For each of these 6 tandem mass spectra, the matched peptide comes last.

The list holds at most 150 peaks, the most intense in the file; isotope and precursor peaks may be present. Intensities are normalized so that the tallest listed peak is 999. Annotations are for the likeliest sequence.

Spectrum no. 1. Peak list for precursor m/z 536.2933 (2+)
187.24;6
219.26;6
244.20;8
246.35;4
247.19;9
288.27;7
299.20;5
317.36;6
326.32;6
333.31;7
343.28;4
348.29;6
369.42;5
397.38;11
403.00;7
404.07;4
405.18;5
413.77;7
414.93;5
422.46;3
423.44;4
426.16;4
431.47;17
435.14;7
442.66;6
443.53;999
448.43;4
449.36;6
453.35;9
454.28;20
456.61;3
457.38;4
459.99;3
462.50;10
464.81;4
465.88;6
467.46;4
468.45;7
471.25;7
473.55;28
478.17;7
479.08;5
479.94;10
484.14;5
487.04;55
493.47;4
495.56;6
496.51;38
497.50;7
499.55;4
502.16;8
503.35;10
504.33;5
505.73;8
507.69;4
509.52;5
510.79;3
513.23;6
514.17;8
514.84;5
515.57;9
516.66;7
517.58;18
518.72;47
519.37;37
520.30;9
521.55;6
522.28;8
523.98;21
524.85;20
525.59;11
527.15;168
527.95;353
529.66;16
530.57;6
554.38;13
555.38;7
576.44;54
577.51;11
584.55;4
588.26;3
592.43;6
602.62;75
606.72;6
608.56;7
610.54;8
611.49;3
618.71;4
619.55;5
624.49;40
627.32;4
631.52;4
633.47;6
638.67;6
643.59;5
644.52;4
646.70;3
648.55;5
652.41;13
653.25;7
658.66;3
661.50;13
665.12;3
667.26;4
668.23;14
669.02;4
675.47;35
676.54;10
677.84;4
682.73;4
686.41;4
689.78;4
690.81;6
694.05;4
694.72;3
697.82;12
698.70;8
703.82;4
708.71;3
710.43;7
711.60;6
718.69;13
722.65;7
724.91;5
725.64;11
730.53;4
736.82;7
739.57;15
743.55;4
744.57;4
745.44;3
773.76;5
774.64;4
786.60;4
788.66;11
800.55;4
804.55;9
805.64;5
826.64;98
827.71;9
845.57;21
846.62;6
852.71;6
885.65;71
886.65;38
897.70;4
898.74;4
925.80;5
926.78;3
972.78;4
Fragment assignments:
443.53	y8++
527.15	precursor-H2O++
826.64	b8
885.65	y8
487.04	y9++
576.44	y5
886.65	y8 M+1
496.51	b5
675.47	y6
577.51	y5 M+1
676.54	y6 M+1
827.71	b8 M+1
497.50	b5 M+1
Peptide: VSPLVNESAR, 0.99
Precursor error: +0.0 ppm

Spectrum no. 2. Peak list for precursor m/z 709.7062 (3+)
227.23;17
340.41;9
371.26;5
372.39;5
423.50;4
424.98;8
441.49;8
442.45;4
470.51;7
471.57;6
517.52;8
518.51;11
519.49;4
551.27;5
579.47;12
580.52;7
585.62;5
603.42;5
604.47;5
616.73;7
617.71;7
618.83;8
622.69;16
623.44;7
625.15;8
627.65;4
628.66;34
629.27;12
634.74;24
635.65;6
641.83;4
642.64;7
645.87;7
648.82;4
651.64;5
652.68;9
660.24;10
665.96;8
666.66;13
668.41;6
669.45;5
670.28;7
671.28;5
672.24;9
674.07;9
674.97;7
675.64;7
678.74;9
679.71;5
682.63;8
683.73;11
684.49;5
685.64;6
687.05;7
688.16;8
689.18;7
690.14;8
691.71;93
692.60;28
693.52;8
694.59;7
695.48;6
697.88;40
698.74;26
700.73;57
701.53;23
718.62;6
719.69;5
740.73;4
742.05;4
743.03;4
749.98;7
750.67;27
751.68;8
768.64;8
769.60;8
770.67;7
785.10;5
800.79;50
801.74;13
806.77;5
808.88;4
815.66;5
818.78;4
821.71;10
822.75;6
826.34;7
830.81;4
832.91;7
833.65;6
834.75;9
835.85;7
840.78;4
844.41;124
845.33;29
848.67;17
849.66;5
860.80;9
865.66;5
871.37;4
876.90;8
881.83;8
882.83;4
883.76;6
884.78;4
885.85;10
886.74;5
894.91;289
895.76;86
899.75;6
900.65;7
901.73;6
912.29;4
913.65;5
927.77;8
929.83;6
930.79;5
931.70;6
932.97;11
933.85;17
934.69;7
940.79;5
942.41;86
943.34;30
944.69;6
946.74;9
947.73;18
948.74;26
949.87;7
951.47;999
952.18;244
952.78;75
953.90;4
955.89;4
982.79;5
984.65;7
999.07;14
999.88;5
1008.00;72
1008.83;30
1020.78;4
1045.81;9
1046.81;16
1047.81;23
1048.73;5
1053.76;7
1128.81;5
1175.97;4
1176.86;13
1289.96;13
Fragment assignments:
951.47	y17++
894.91	y16++
942.41	y17-NH3++ or y17-H2O++
1008.00	y18++
Peptide: ILLTSTSEVYGDPLEHPQK, 0.90
Precursor error: +3.4 ppm

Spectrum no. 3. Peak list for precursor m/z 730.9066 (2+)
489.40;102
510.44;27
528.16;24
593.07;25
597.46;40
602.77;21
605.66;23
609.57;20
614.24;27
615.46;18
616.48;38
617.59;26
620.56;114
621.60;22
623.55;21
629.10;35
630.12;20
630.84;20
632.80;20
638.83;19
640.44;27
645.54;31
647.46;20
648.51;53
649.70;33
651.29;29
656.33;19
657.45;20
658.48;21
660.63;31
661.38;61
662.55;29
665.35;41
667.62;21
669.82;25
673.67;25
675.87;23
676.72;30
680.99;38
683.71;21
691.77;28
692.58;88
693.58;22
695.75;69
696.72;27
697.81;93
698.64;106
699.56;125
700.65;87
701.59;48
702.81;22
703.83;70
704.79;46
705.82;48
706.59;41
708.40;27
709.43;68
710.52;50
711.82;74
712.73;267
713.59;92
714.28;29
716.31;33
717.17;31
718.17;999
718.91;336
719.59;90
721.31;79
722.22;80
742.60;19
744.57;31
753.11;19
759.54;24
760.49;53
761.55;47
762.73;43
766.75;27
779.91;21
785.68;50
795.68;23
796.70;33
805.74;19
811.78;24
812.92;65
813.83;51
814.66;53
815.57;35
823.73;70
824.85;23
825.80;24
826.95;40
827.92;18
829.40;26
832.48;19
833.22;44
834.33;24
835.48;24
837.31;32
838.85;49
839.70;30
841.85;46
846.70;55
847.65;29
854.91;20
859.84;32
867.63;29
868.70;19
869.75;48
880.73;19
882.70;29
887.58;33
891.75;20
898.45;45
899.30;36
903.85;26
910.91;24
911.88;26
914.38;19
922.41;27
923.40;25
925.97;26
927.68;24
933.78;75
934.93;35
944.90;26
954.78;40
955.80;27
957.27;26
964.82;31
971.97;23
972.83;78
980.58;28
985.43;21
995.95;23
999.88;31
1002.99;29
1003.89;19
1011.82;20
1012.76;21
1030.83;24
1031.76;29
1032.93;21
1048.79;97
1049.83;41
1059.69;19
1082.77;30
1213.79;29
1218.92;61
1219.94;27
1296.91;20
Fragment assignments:
620.56	y6
489.40	y5
1048.79	y10
722.22	precursor-H2O++
933.78	y9
1218.92	y12
846.70	y8
1049.83	y10 M+1
597.46	b6-H2O
934.93	y9 M+1
1082.77	b11-H2O
847.65	y8 M+1
1213.79	b12
510.44	b5-H2O
1219.94	y12 M+1
621.60	y6 M+1
1296.91	b13-H2O
Peptide: ELGLDSLLMGAITK, 0.90
Precursor error: +2.1 ppm

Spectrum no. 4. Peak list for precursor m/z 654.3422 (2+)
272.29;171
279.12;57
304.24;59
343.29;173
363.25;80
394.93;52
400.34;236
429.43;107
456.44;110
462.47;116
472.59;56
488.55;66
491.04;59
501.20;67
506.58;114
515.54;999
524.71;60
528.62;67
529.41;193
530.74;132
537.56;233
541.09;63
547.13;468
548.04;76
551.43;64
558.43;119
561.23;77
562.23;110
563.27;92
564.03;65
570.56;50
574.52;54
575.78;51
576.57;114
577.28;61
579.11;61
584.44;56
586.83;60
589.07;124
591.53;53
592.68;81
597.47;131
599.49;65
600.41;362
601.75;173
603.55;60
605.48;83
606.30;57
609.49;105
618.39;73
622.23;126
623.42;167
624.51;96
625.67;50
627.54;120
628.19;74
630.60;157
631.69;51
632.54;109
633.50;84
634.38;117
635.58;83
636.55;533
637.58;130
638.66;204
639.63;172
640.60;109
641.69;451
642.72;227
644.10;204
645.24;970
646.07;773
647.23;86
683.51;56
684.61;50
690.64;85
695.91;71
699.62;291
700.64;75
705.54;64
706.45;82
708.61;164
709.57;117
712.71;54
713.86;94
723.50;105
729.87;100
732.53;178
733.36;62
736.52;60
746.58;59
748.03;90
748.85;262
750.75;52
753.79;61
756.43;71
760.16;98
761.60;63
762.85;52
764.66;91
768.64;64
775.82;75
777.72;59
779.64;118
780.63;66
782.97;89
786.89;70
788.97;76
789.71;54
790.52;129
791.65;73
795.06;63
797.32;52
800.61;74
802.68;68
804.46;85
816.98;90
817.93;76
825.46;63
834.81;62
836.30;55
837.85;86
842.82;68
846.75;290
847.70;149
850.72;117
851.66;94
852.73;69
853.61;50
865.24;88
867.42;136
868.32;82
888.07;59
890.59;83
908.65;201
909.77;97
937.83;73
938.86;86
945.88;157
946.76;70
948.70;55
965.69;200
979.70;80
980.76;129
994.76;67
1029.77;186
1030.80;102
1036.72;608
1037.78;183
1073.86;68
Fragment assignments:
645.24	precursor-H2O++
1036.72	b10
600.41	y6
699.62	y7
846.75	y8
400.34	y4
908.65	b8
965.69	b9
529.41	y5
1037.78	b10 M+1
343.29	y3
272.29	y2
708.61	b6
945.88	y9
847.70	y8 M+1
779.64	b7
462.47	b4
609.49	b5
909.77	b8 M+1
890.59	b8-H2O
363.25	b3
700.64	y7 M+1
946.76	y9 M+1
780.63	b7 M+1
761.60	b7-H2O
948.70	b9-NH3
591.53	b5-H2O
Peptide: SFQVFVAEGAPR, 0.99
Precursor error: +2.2 ppm

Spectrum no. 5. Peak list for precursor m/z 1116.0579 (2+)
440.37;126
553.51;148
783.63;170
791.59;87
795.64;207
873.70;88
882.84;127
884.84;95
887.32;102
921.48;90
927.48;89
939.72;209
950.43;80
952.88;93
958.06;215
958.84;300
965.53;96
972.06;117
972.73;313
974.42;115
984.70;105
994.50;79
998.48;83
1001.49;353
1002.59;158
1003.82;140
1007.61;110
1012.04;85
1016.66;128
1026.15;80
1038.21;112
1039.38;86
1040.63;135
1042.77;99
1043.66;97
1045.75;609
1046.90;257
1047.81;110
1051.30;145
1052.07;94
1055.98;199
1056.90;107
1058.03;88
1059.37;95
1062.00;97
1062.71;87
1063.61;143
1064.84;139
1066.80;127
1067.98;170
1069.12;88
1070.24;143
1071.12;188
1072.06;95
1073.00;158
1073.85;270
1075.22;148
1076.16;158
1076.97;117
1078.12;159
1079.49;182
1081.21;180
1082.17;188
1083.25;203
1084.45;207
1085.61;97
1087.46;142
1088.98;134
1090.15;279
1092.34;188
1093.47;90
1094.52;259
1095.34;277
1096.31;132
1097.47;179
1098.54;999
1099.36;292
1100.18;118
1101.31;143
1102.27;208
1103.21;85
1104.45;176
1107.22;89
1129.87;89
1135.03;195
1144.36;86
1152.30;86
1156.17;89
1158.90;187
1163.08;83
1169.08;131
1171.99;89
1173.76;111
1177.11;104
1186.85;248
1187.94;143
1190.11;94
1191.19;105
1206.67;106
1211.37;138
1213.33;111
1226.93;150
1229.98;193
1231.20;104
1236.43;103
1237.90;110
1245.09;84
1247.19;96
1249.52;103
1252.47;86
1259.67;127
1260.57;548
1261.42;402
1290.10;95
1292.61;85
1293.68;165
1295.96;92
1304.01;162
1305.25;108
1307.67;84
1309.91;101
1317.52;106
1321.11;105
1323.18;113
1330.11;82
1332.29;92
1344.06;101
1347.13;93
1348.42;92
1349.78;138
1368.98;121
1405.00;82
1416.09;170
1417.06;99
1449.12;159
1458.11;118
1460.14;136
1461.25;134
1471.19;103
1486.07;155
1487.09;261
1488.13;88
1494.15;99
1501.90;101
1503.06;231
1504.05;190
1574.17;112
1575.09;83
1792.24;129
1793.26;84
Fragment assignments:
1045.75	y9
1001.49	y19++
972.73	y18++
1073.85	b11
1046.90	y9 M+1
1186.85	b12
1503.06	y14
1229.98	y11
1504.05	y14 M+1
1158.90	y10
783.63	y7
1416.09	y13
553.51	y5
1187.94	b12 M+1
1349.78	b13
1792.24	b17
882.84	y8
440.37	y4
1574.17	y15
984.70	b10-H2O
1417.06	y13 M+1
1107.22	precursor-H2O++
873.70	b9
1793.26	b17 M+1
1575.09	y15 M+1
Peptide: VMGELQASGEAIYVDDIPAPR, 0.99
Precursor error: +3.3 ppm

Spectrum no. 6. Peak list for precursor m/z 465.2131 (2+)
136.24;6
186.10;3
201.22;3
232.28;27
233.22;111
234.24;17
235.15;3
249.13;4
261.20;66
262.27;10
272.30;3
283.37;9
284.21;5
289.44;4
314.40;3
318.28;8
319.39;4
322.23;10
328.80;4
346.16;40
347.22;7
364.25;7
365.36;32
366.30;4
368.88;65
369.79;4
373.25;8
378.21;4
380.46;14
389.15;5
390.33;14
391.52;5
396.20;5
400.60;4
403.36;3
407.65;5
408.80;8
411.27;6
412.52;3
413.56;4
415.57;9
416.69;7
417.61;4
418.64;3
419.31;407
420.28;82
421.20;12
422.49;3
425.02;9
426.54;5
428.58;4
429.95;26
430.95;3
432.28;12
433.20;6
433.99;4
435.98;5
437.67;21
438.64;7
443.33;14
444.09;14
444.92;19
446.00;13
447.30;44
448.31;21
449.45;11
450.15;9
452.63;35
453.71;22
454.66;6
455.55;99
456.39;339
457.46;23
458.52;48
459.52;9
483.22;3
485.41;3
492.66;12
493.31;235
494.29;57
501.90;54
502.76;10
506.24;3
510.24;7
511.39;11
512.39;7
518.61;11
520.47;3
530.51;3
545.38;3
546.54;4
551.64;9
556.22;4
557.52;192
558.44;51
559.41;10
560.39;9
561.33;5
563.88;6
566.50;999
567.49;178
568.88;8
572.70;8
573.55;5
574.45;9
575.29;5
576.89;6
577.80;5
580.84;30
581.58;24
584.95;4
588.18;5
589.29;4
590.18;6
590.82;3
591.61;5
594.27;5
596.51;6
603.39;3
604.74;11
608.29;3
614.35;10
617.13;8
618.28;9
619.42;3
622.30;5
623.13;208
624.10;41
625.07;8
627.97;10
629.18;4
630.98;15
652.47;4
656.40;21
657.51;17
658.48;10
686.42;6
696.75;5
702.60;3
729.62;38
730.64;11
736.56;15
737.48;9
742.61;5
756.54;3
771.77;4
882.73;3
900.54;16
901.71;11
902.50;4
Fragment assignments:
566.50	y4
419.31	y3
456.39	precursor-H2O++
493.31	b4-H2O
567.49	y4 M+1
420.28	y3 M+1
494.29	b4-H2O M+1
346.16	b3-H2O
729.62	y5
365.36	y5++
730.64	y5 M+1
Peptide: EAYFPM[Oxidation]R, 0.85
Precursor error: +0.4 ppm

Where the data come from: Sample: Selaginella moellendorffii. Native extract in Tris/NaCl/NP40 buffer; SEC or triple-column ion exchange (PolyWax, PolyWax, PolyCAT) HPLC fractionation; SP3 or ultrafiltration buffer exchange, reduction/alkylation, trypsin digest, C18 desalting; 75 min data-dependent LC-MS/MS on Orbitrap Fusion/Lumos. The proteins had been digested by trypsin. The instrument used was Orbitrap Fusion Lumos. MS2 resolution: low (0.5 m/z tolerance).